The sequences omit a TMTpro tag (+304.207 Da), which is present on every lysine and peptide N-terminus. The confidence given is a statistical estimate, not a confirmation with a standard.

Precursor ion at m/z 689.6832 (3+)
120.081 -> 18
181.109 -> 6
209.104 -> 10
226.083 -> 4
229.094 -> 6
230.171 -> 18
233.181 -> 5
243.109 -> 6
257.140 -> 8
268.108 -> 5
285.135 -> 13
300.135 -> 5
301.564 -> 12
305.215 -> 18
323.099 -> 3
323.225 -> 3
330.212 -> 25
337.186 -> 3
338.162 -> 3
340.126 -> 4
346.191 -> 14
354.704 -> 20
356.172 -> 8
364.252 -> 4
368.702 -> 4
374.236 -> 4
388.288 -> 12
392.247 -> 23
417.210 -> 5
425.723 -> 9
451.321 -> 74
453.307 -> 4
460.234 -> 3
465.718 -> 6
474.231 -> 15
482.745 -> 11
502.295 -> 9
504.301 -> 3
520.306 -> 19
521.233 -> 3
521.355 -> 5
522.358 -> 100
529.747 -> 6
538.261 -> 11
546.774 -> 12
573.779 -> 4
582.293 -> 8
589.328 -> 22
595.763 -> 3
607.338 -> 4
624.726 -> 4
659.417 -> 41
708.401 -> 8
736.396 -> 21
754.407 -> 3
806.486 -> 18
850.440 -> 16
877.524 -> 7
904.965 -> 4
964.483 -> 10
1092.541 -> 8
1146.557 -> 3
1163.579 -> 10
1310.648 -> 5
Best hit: SQS[Phospho]FNNQAFHAK (98%)
Molecular formula: C76[13C]14H138N21[15N]4O28P; Theoretical neutral mass: 2066.0232 Da; Precursor mass error: +2.2 ppm; Explained intensity: 67%; From protein: Serine/threonine-protein phosphatase 4 regulatory subunit 4 (Ppp4r4, Q8C0Y0); Position in protein: 775-786
Fragment matches:
120.081 -> 18 (Imm-F)
181.109 -> 6 (int. HA-CO)
209.104 -> 10 (int. HA)
226.083 -> 4 (n/a)
229.094 -> 6 (int. NN)
230.171 -> 18 (n/a)
233.181 -> 5 (n/a)
243.109 -> 6 (int. NQ)
257.140 -> 8 (int. FH-CO)
268.108 -> 5 (n/a)
285.135 -> 13 (int. FH)
300.135 -> 5 (n/a)
301.564 -> 12 (n/a)
305.215 -> 18 (cleaved tag)
323.099 -> 3 (n/a)
323.225 -> 3 (n/a)
330.212 -> 25 (y3(2+))
337.186 -> 3 (n/a)
338.162 -> 3 (n/a)
340.126 -> 4 (n/a)
346.191 -> 14 (n/a)
354.704 -> 20 (n/a)
356.172 -> 8 (int. AFH)
364.252 -> 4 (a1)
368.702 -> 4 (n/a)
374.236 -> 4 (n/a)
388.288 -> 12 (n/a)
392.247 -> 23 (b1)
417.210 -> 5 (n/a)
425.723 -> 9 (n/a)
451.321 -> 74 (y1)
453.307 -> 4 (n/a)
460.234 -> 3 (n/a)
465.718 -> 6 (n/a)
474.231 -> 15 (n/a)
482.745 -> 11 (n/a)
502.295 -> 9 (b2-H2O)
504.301 -> 3 (n/a)
520.306 -> 19 (b2)
521.233 -> 3 (n/a)
521.355 -> 5 (n/a)
522.358 -> 100 (y2)
529.747 -> 6 (n/a)
538.261 -> 11 (n/a)
546.774 -> 12 (n/a)
573.779 -> 4 (n/a)
582.293 -> 8 (n/a)
589.328 -> 22 (b3-H3PO4)
595.763 -> 3 (n/a)
607.338 -> 4 (n/a)
624.726 -> 4 (n/a)
659.417 -> 41 (y3)
708.401 -> 8 (n/a)
736.396 -> 21 (b4-H3PO4)
754.407 -> 3 (n/a)
806.486 -> 18 (y4)
850.440 -> 16 (b5-H3PO4)
877.524 -> 7 (y5)
904.965 -> 4 (n/a)
964.483 -> 10 (b6-H3PO4)
1092.541 -> 8 (b7-H3PO4)
1146.557 -> 3 (n/a)
1163.579 -> 10 (b8-H3PO4)
1310.648 -> 5 (b9-H3PO4)

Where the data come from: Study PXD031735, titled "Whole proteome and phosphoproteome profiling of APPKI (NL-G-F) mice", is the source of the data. The sample is from Mus musculus. Conditions of this sample: material: brain. The digestion used trypsin. Instrument used: Q Exactive HF. Fragmentation used: HCD.